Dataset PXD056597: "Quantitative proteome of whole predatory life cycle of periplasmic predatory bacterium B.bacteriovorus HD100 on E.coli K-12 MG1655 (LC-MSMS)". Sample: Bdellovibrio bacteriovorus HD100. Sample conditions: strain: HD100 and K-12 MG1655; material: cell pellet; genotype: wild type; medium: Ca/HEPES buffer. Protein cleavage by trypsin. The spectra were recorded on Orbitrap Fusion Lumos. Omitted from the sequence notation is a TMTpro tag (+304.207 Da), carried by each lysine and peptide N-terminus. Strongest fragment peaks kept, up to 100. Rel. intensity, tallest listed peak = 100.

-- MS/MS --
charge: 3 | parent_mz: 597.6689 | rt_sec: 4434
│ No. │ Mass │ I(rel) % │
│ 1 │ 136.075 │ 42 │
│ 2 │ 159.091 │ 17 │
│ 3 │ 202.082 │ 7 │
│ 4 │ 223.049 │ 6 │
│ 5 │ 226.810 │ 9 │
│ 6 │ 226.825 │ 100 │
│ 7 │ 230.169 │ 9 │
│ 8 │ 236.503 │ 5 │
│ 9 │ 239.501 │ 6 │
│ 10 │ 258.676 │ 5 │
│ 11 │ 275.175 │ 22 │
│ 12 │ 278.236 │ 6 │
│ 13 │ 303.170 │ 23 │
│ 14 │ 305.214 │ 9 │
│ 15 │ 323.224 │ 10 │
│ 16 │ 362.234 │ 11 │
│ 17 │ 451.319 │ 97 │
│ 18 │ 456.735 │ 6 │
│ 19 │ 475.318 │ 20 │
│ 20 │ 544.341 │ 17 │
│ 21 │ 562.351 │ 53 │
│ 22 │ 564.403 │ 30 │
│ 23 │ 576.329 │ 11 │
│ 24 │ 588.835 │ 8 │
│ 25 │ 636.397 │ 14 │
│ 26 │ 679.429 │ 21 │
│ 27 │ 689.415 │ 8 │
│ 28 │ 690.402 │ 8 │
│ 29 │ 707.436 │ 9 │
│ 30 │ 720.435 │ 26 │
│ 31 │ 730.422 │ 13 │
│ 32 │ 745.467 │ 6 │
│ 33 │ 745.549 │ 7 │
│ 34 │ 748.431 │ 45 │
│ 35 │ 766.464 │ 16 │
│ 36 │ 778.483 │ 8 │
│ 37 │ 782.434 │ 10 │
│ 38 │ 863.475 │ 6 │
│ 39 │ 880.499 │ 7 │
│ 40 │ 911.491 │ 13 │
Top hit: GLSWYNSDLK, 99%
PTMs: only the fixed ones
Precursor error: -0.6 ppm
Share of listed intensity explained: 60%
Backbone bonds with an ion: 9 of 9
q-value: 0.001
Protein: Cell wall surface anchor family protein (Bd2734, Q6MJN8)
Location: 404-413
Protein's organism: Bdellovibrio bacteriovorus
Identified fragments:
136.075: imm Y
159.091: imm W
202.082: NS internal
305.214: tag ion
362.234: b1
451.319: y1
475.318: b2
544.341: b3-H2O
562.351: b3
564.403: y2
679.429: y3
720.435: a4
730.422: b4-H2O
748.431: b4
766.464: y4
863.475: y5-NH3
880.499: y5
911.491: b5